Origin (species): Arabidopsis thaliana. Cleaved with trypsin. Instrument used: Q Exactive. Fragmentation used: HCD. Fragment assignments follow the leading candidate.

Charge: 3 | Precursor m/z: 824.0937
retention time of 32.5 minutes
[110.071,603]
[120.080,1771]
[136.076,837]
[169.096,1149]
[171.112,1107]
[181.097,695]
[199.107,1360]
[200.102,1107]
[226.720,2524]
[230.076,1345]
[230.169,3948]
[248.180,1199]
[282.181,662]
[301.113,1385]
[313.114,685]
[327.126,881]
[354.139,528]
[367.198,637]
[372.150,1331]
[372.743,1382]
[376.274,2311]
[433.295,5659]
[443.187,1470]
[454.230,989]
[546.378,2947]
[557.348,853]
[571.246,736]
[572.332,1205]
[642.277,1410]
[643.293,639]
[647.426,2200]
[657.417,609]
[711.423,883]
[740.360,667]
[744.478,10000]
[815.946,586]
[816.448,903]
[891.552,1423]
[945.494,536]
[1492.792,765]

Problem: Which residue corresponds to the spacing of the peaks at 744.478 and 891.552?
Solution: Gap: 147.074 | Match: phenylalanine (F) | Residue mass: 147.068

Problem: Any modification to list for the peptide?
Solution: Yes, a TMT 6/10/11-plex tag on K24.

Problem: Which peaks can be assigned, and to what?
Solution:
ion	m/z
y1 +K[TMT6plex]	376.27
y2 +G	433.30
y3 +L	546.38
y4 +T	647.43
y5 +P	744.48
y5 2+	372.74
y6 +F	891.55
y14 2+	815.95
b3 +DGG	230.08
b4 +A	301.11
b5 +A	372.15
b6 +A	443.19
b7 +Q	571.25
b8 +A	642.28
b5-H2O	354.14
int. AP	169.10
int. IG	171.11
int. PT-H2O	181.10
int. PT	199.11
int. AQ	200.10
int. PAI	282.18
int. APTP	367.20
int. PAIGD	454.23
F immonium	120.08
intact tag	230.17
y14 2+ iso1	816.45

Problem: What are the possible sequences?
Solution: DGGAAAQAPTPAIGDSAQFPTLGK[TMT6plex] (confident, 99%)

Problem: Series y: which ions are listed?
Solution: y1, y2, y3, y4, y5, y6 and y14.

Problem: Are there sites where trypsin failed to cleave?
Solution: The peptide contains none.

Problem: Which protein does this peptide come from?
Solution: RGG repeats nuclear RNA binding protein B (RGGB, O23593), residues 337 to 360 (other genes whose proteins hold it: 2).

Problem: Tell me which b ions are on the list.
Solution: b3, b4, b5, b6, b7 and b8.